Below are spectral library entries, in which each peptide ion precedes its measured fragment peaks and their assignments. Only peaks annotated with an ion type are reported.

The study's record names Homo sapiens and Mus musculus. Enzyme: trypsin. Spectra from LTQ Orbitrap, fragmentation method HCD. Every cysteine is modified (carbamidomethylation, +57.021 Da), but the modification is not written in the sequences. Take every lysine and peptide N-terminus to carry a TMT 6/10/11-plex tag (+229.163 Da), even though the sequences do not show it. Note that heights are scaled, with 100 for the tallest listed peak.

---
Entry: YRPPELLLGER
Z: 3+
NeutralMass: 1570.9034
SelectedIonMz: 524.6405
moz: [112.09, 136.08, 158.09, 175.12, 187.07, 199.18, 227.10, 227.18, 230.17, 275.17, 315.18, 324.16, 344.16, 361.18, 393.23, 436.75, 457.24, 474.27, 493.29, 512.29, 532.31, 549.34, 549.83, 587.35, 606.37, 629.36, 634.88, 699.40, 700.43, 811.47, 829.48, 855.46, 872.48, 926.53, 968.54, 985.57, 1023.58, 1070.66, 1098.65]
int: [11, 7, 20, 84, 8, 8, 10, 7, 37, 12, 41, 8, 15, 28, 13, 37, 11, 48, 30, 17, 100, 13, 50, 47, 25, 6, 42, 20, 48, 10, 18, 43, 8, 32, 18, 11, 61, 9, 14]
ion: ["R-NH3 immonium", "Y immonium", "y1-NH3", "y1", "internal-GE", "internal-LL-CO", "internal-PE", "internal-LL", "intact tag", "b2^2+", "b3-NH3^2+", "internal-PPE", "y3-NH3", "y3", "b1", "b5^2+", "y4-NH3", "y4", "b6^2+", "y9^2+", "b2-NH3", "b2", "b7^2+", "y5", "b8^2+", "b3-NH3", "b9^2+", "b10^2+", "y6", "y7-H2O", "y7", "b5-NH3", "b5", "y8", "b6-NH3", "b6", "y9", "a7", "b7"]
ID confidence: 99%

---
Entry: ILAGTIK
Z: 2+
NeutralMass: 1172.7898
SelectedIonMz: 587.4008
moz: [230.17, 315.26, 343.20, 343.25, 376.28, 428.34, 456.34, 489.36, 499.38, 527.37, 578.40, 584.40, 590.41, 629.42, 647.43, 657.45, 667.43, 685.44, 700.45, 718.46, 770.53, 780.52, 798.53, 813.54, 831.55]
int: [100, 37, 2, 52, 38, 5, 32, 15, 3, 20, 4, 12, 9, 2, 30, 6, 4, 20, 2, 37, 3, 5, 9, 3, 50]
ion: ["intact tag", "a1", "internal-LAGT", "b1", "y1", "a2", "b2", "y2", "a3", "b3", "prec-H2O^2+", "b4", "y3", "y4-H2O", "y4", "a5", "b5-H2O", "b5", "y5-H2O", "y5", "a6", "b6-H2O", "b6", "y6-H2O", "y6"]
ID confidence: 99%